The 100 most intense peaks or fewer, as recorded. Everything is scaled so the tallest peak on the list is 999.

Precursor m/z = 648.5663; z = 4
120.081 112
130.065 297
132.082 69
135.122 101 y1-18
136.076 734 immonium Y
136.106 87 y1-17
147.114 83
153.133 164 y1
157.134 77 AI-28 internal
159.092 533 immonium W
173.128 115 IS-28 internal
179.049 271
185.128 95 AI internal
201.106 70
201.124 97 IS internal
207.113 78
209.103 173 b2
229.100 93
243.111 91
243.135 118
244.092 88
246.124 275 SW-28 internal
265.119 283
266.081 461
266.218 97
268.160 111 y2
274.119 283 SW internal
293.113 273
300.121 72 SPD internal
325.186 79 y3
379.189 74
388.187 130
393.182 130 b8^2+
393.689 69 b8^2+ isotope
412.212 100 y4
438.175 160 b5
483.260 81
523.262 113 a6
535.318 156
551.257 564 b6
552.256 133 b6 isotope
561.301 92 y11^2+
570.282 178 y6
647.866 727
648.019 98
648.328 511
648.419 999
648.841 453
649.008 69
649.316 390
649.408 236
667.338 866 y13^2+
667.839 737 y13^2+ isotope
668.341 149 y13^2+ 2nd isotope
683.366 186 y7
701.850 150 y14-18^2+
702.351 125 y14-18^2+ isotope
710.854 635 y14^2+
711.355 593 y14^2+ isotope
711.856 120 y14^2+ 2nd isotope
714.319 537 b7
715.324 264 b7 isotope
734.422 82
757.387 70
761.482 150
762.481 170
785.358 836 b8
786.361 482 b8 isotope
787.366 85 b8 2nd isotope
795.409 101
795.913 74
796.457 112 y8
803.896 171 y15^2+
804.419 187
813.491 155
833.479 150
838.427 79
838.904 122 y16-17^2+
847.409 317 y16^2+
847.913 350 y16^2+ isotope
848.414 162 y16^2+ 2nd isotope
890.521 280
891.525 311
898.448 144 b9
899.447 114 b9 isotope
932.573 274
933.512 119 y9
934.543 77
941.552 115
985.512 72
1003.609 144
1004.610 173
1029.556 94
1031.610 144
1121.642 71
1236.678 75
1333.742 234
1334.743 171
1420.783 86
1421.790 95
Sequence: AHDGGIYAISWSPDSTHLLSASGDK[Label:13C(6)]
Confidence: almost certain
Other possibilities: none in contention
PTMs: a heavy SILAC label on K25
Calculated monoisotopic mass: 2590.2395 Da
Error: -1.3 ppm
Intensity explained: 54%
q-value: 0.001
Species: Homo sapiens
Observed mass: 2590.236 Da
Order not shown by the fragments: A1-H2, D3-G5, P13-D14, S15-T16, S20-A21

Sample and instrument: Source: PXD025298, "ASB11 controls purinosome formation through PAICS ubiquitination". Organism of origin: Homo sapiens. Recorded for this sample: material: kidney cells; treatment: proteasome inhibitor MG132; dose: 1 mM; time: 16 hours; medium: SILAC DMEM with 10% dialyzed fetal bovine serum; extract: K-ε-GG ubiquitin remnant peptide enrichment; method: SILAC (heavy Arg10/Lys6 vs light), Orbitrap Elite; silac mix: ASB11 overexpression (heavy) vs empty vector (light). Digestion enzyme: trypsin. Ion dissociation was performed by HCD.